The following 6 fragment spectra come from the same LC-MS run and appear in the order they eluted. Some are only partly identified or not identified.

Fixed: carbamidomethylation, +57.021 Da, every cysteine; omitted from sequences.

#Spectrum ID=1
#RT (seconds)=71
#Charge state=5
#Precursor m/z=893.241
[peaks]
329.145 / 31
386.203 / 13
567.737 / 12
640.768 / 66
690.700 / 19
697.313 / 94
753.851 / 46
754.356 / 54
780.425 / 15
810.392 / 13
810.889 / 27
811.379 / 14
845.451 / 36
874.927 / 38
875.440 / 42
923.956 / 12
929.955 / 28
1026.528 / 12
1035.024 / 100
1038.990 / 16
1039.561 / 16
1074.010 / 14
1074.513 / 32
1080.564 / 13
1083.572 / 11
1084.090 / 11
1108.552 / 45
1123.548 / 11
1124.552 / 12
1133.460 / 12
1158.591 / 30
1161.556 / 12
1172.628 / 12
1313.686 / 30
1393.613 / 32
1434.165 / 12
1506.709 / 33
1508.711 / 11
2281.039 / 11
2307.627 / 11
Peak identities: 780.425 = y6 | 1313.686 = y11 | 929.955 = y16++ | 1035.024 = y18++ | 1108.552 = y19++ | 1133.460 = b10 | 640.768 = b11++ | 1393.613 = b12 | 697.313 = b12++ | 1506.709 = b13 | 753.851 = b13++ | 810.392 = b14++ | 923.956 = b16++ | 1074.010 = b19++ | 1123.548 = b20++ | 386.203 = y3-NH3 | 329.145 = VDN internal | 754.356 = b13++ 13C | 810.889 = b14++ 13C | 1074.513 = b19++ 13C
Candidates: {"TDNHAHVDNEFLILQVNDAVFPIGSYTHSFGLETYIQQK via the M+1 peak": 0.70, "TDNHAHVDNEFLILQVN[Deamidated]DAVFPIGSYTHSFGLETYIQQK": 0.10}

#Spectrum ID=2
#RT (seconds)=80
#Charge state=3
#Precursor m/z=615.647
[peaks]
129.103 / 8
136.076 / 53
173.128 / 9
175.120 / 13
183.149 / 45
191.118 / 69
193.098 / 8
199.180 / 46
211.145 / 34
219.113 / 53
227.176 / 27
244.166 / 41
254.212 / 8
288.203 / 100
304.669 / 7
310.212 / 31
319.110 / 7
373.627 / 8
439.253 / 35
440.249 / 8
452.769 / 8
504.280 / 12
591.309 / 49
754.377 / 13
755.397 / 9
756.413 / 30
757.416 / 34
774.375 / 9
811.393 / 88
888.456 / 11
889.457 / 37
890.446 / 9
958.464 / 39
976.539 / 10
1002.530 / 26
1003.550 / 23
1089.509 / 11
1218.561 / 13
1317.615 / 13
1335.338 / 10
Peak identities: 175.120 = y1 | 288.203 = y2 | 504.280 = y4 | 591.309 = y5 | 754.377 = y6 | 811.393 = y7 | 958.464 = y8 | 1089.509 = y9 | 1218.561 = y10 | 1317.615 = y11 | 219.113 = b2 | 191.118 = a2 | 183.149 = PL-CO internal | 211.145 = PL internal | 310.212 = VPL internal | 439.253 = PLVE internal | 136.076 = Imm-Y
Candidates: {"AFVPLVEMFGYSTDLR": 0.99}

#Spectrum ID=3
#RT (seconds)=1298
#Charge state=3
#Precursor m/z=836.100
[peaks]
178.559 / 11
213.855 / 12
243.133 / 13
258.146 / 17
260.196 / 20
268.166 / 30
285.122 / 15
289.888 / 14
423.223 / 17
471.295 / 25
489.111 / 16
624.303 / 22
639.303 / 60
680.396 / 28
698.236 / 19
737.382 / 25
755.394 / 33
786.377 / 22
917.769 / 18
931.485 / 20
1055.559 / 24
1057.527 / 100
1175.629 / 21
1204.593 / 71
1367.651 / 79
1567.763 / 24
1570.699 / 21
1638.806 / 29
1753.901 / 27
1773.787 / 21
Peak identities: 260.196 = y2 | 680.396 = y5 | 1057.527 = y8 | 1204.593 = y9 | 1367.651 = y10 | 1567.763 = y12 | 1638.806 = y13 | 1055.559 = y18++ | 268.166 = b3 | 755.394 = b8 | 624.303 = b7-H2O | 737.382 = b8-H2O | 243.133 = EI internal
Candidates: {"PAVESGTIIASIYFDFDKYEIK": 0.90}

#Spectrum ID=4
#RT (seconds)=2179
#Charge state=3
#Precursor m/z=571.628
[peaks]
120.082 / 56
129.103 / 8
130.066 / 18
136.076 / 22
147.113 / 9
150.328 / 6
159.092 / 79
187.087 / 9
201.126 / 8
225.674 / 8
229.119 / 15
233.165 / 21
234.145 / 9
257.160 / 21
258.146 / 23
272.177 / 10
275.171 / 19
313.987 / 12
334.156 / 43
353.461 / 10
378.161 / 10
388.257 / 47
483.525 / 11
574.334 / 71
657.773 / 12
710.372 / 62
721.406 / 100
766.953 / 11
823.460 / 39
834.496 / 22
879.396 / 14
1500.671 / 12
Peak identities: 147.113 = y1 | 275.171 = y2 | 388.257 = y3 | 574.334 = y4 | 721.406 = y5 | 834.496 = y6 | 229.119 = b2 | 879.396 = b7 | 129.103 = y1-H2O | 257.160 = y2-H2O | 258.146 = y2-NH3 | 201.126 = a2 | 334.156 = FW internal | 120.082 = Imm-F | 136.076 = Imm-Y | 159.092 = Imm-W
Candidates: {"IDVYDSWLFWIQK": 0.99}

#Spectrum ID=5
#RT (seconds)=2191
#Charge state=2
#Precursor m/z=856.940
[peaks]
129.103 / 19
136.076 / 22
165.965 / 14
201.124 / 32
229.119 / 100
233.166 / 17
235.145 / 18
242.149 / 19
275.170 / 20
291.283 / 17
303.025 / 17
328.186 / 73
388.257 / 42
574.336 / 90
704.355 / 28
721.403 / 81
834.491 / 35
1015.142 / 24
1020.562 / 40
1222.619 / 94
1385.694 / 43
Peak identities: 275.170 = y2 | 388.257 = y3 | 574.336 = y4 | 721.403 = y5 | 834.491 = y6 | 1020.562 = y7 | 1222.619 = y9 | 1385.694 = y10 | 229.119 = b2 | 328.186 = b3 | 129.103 = y1-H2O | 201.124 = a2 | 242.149 = IQ internal | 136.076 = Imm-Y
Candidates: {"IDVYDSWLFWIQK": 0.99}

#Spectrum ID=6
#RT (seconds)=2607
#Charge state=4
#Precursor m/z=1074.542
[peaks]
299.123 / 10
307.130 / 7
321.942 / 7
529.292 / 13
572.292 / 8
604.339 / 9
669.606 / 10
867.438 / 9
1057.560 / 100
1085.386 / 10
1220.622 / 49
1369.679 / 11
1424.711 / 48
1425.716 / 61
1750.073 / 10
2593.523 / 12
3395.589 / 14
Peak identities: 604.339 = y6 | 1057.560 = y10 | 1220.622 = y11 | 1424.711 = y13 | 1425.716 = y13 13C
Candidates: {"LCANLSVYIGNASGPLHVNALFDNQSIGFYPNELSASIAR via the M+2 peak": 0.45}

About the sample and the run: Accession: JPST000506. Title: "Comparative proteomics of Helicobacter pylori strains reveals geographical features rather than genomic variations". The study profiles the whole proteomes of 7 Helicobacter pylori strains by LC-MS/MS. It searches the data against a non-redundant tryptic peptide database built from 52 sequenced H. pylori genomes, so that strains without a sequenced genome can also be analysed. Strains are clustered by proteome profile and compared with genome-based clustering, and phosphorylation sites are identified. Conditions of this sample: organism: Helicobacter pylori. Digest: trypsin.